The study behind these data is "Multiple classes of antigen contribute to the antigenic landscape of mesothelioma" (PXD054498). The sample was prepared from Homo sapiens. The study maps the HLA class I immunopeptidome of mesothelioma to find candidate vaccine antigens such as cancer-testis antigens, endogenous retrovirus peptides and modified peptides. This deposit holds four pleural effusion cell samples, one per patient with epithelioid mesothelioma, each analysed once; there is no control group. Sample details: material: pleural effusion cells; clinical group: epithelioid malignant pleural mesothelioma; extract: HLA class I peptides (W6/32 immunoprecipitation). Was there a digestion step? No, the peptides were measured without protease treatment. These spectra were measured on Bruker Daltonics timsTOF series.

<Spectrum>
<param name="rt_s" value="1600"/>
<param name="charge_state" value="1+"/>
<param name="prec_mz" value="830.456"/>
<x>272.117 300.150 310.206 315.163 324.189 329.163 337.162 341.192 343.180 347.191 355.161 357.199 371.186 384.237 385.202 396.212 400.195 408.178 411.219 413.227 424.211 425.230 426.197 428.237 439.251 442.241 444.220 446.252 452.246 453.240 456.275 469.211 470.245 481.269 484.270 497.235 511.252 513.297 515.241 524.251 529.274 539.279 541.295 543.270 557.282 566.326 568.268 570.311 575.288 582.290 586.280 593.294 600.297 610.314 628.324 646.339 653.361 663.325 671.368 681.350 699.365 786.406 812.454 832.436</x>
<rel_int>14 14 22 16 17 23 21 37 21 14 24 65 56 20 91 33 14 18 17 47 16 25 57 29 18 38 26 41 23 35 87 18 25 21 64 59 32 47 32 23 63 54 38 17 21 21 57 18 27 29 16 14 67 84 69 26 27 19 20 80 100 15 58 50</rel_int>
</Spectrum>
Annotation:
m/z 699.365: b8
m/z 385.202: b4
m/z 456.275: a5
m/z 610.314: b7-H2O
m/z 681.350: b8-H2O
m/z 628.324: b7
m/z 484.270: b5
m/z 812.454: precursor-H2O
m/z 371.186: AAEV internal
m/z 513.297: a6
m/z 446.252: y5
m/z 541.295: b6
m/z 428.237: y5-H2O
m/z 575.288: y6
m/z 646.339: y7
m/z 557.282: y6-H2O
m/z 671.368: a8
m/z 315.163: VGSA internal
m/z 347.191: y4
m/z 300.150: AEV internal
m/z 272.117: AAE internal
Top candidate: LAAEVGSAL, 90%; or ALAEGGSIL, 10%
More than one peptide fits the precursor and some of the fragments.
Elemental formula: C36H63N9O13; Backbone bonds with an ion: 7 of 8; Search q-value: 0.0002; Protein's organism: Homo sapiens; Neutral mass: 829.449 Da